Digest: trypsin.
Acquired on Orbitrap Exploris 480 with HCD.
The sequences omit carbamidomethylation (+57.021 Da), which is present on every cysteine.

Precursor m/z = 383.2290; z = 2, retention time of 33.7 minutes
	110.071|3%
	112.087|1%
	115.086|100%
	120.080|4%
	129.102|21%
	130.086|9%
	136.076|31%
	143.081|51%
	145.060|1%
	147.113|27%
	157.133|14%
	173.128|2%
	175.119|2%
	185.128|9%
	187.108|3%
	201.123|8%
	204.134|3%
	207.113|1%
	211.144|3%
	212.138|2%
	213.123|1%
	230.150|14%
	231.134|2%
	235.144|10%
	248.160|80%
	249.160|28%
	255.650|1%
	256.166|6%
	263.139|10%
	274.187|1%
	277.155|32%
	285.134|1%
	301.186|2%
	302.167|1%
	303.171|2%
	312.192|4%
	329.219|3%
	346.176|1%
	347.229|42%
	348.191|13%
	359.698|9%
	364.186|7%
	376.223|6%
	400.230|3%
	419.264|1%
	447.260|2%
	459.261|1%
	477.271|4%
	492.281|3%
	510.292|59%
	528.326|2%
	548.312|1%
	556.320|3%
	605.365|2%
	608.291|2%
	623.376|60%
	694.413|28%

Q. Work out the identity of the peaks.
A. 147.113 [y1+]; 248.160 [y2+]; 347.229 [y3+]; 510.292 [y4+]; 255.650 [y4++]; 623.376 [y5+]; 312.192 [y5++]; 694.413 [y6+]; 143.081 [b2+]; 256.166 [b3+]; 129.102 [y1-H2O+]; 130.086 [y1-NH3+]; 230.150 [y2-H2O+]; 231.134 [y2-NH3+]; 329.219 [y3-H2O+]; 492.281 [y4-H2O+]; 605.365 [y5-H2O+]; 115.086 [a2+]; 157.133 [internal-AL-CO]; 173.128 [internal-VT-CO]; 185.128 [internal-AL]; 201.123 [internal-VT]; 235.144 [internal-YV-CO]; 249.160 [internal-LY-CO]; 263.139 [internal-YV]; 277.155 [internal-LY]; 346.176 [internal-YVT-H2O]; 348.191 [internal-ALY]; 364.186 [internal-YVT]; 376.223 [internal-LYV]; 447.260 [internal-ALYV]; 477.271 [internal-LYVT]; 136.076 [imm(Y)]

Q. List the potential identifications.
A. AALYVTK
Probability correct: 99%
Other contenders: n/a

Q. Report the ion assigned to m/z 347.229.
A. The identity of the m/z 347.229 peak is y3+: the last 3 residues (VTK), charge 1+.

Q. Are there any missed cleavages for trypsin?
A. It has none.